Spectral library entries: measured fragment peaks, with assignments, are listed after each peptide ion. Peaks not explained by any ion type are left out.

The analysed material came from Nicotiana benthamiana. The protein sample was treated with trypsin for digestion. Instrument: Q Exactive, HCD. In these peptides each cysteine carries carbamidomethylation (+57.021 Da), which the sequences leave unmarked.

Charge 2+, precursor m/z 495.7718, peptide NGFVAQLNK
```
  172.071 | 54% <b2>
  261.155 | 48% <y2>
  319.139 | 66% <b3>
  374.239 | 40% <y3>
  672.402 | 100% <y6>
```
Confidence: 99%

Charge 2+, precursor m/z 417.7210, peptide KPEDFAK
```
  200.140 | 6% <y2-H2O>
  201.123 | 7% <y2-NH3>
  218.150 | 10% <y2>
  342.129 | 22% <internal PED>
  353.674 | 21% <y6++>
  365.218 | 15% <y3>
  409.209 | 16% <precursor-NH3++>
  470.227 | 9% <b4>
  480.245 | 11% <y4>
  489.201 | 14% <internal PEDF>
  560.237 | 14% <internal PEDFA>
  609.289 | 13% <y5>
  617.294 | 5% <b5>
  688.330 | 16% <b6>
  706.341 | 100% <y6>
```
Confidence: 99%